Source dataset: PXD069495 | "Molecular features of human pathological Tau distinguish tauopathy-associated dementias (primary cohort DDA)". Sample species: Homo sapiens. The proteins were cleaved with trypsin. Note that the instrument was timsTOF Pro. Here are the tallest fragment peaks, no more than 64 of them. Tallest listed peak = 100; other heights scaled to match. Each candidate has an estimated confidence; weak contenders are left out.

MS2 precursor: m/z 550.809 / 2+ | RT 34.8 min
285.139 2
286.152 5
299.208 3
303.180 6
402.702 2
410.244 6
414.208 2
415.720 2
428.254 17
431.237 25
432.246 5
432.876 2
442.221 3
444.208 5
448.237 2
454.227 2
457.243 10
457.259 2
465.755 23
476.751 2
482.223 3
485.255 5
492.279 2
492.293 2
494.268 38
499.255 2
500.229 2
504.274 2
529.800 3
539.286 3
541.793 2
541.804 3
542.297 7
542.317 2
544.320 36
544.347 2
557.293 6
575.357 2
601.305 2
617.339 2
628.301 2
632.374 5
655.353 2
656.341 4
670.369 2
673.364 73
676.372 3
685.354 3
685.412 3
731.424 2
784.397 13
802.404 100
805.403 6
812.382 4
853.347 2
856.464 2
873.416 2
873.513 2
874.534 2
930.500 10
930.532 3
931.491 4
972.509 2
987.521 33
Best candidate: IGKEEIQQR (99%)
Formula: C46H81N15O16
Calculated monoisotopic mass: 1099.5986 Da
Share of listed intensity explained: 82%
Bond coverage: 7 of 8
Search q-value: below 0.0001
Protein match: Spectrin alpha chain, non-erythrocytic 1 (SPTAN1, Q13813)
Species: Homo sapiens
Measured neutral mass: 1099.603 Da
Cleavage: one end was not made by the enzyme
Explained peaks: 303.180: y2; 431.237: y3; 544.320: y4; 673.364: y5; 802.404: y6; 930.500: y7; 465.755: y7(2+); 987.521: y8; 494.268: y8(2+); 299.208: b3; 428.254: b4; 557.293: b5; 670.369: b6; 286.152: y2-NH3; 414.208: y3-NH3; 655.353: y5-H2O; 656.341: y5-NH3; 784.397: y6-H2O; 457.243: y7-NH3(2+); 485.255: y8-H2O(2+); 410.244: b4-H2O; 539.286: b5-H2O; 541.804: prec-H2O(2+); 542.297: prec-NH3(2+); 444.208: GKEE internal; 499.255: EIQQ internal